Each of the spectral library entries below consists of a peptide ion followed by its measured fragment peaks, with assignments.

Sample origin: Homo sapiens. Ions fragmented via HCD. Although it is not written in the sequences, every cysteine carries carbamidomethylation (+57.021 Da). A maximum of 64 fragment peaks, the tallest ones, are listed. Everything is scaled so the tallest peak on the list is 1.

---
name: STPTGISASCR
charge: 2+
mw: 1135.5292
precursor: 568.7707
peak_list:
  116.069: 0.07
  129.100: 0.18
  129.105: 0.08
  130.084: 0.08
  133.041: 0.08  # imm(C(cam))
  143.079: 0.11
  147.111: 0.12
  161.090: 0.11  # a2
  171.074: 0.10  # b2-H2O
  171.111: 0.26  # int(GI)
  175.117: 0.14  # y1
  178.062: 0.14
  189.085: 0.10  # b2
  199.105: 0.20  # int(TP)
  201.121: 0.11  # int(IS)
  238.118: 0.11  # int(PTG-H2O)
  240.134: 0.15
  256.129: 0.18  # int(PTG)
  258.144: 0.11  # a3
  268.128: 0.06  # b3-H2O
  276.155: 0.06
  321.067: 0.06
  335.207: 0.05
  341.218: 0.17
  353.217: 0.06
  369.212: 0.06  # int(PTGI)
  385.213: 0.09
  388.229: 0.06
  392.202: 0.07
  422.180: 0.07  # y3
  429.245: 0.12
  433.739: 0.56
  453.208: 0.05
  462.281: 0.08
  472.275: 0.05
  474.731: 0.29  # y9 2+
  490.276: 0.08
  493.218: 0.16  # y4
  499.297: 0.06
  517.298: 0.06
  518.774: 0.19
  528.313: 0.05
  580.249: 0.81  # y5
  586.330: 0.22
  619.318: 0.07
  646.339: 0.10
  656.370: 0.05
  693.333: 0.15  # y6
  698.241: 0.07
  715.372: 0.13
  720.351: 0.06
  750.355: 1.00  # y7
  769.419: 0.37
  783.399: 0.10
  797.310: 0.07
  816.419: 0.32
  833.394: 0.07  # y8-H2O
  851.402: 0.76  # y8
  861.386: 0.17
  866.469: 0.08
  907.454: 0.06
  923.492: 0.12
  948.455: 0.46  # y9
  976.448: 0.08
Est. probability: 99%

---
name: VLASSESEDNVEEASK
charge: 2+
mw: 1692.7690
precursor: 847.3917
peak_list:
  129.102: 0.08  # y1-H2O
  136.076: 0.04
  147.113: 0.06  # y1
  159.076: 0.08  # int(AS)
  171.077: 0.06
  175.119: 0.06
  185.128: 0.09  # int(LA)
  185.165: 1.00  # a2
  199.071: 0.05  # int(SE-H2O)
  210.087: 0.07
  213.159: 0.87  # b2
  217.082: 0.07  # int(SE)
  228.098: 0.05
  232.140: 0.04
  234.145: 0.13  # y2
  255.906: 0.04
  259.092: 0.05  # int(EE)
  272.161: 0.06  # int(LAS)
  284.197: 0.23  # b3
  298.140: 0.05
  304.114: 0.07  # int(SSE)
  305.182: 0.20  # y3
  329.145: 0.05  # int(DNV)
  357.141: 0.05
  371.229: 0.06  # b4
  434.224: 0.21  # y4
  440.247: 0.04  # b5-H2O
  472.202: 0.04  # int(NVEE)
  482.260: 0.05
  563.266: 0.41  # y5
  612.690: 0.04
  657.239: 0.05
  662.330: 0.12  # y6
  716.368: 0.06
  730.818: 0.04
  749.255: 0.06
  762.879: 0.05
  776.375: 0.24  # y7
  779.843: 0.05
  804.419: 0.09
  830.403: 0.08
  861.526: 0.04
  873.385: 0.04  # y8-H2O
  891.403: 0.25  # y8
  919.363: 0.07
  992.682: 0.04
  1002.435: 0.06  # y9-H2O
  1020.444: 0.15  # y9
  1089.468: 0.06  # y10-H2O
  1106.533: 0.06
  1107.477: 0.46  # y10
  1172.458: 0.05
  1173.457: 0.09
  1177.445: 0.06
  1218.503: 0.08  # y11-H2O
  1236.522: 0.26  # y11
  1323.552: 0.27  # y12
  1392.561: 0.08  # y13-H2O
  1410.583: 0.45  # y13
  1419.383: 0.04
  1463.604: 0.07  # y14-H2O
  1481.619: 0.51  # y14
  1498.112: 0.05
  1692.694: 0.04
Est. probability: 99%